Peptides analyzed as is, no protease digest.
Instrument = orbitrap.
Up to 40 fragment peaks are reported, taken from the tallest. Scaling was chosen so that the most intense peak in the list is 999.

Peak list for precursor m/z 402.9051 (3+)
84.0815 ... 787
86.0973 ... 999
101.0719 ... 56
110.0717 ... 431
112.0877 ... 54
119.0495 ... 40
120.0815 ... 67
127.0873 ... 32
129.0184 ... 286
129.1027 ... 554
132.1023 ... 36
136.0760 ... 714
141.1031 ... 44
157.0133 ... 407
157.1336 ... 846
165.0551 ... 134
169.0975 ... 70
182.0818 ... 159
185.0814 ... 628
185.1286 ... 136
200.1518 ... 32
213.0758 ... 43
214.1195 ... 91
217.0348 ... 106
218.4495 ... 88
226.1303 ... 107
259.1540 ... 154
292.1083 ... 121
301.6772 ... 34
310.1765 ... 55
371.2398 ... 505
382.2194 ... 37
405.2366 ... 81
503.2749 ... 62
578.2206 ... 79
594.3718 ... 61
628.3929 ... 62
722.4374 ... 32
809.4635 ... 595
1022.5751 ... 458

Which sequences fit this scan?
AINVSQKRKY (0.99)

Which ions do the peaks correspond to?
y(1) = 182.0818, y(2) = 310.1765, y(4) = 594.3718, y(5) = 722.4374, y(6) = 809.4635, y(6)²⁺ = 405.2366, y(8) = 1022.5751, b(2) = 185.1286, y(8)-NH3²⁺ = 503.2749, a(2) = 157.1336, int NV = 214.1195, imm K-NH3 = 84.0815, imm L/I = 86.0973, imm Q = 101.0719, imm R-NH3 = 112.0877, imm Y = 136.0760

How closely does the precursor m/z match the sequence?
theoretical_mz=402.9033; error=+4.5 ppm.

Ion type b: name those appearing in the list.
b2.

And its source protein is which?
U4/U6.U5 small nuclear ribonucleoprotein 27 kDa protein (SNRNP27, Q8WVK2), residues 128 to 137.

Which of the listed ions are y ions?
y1, y2, y4, y5, y6 and y8.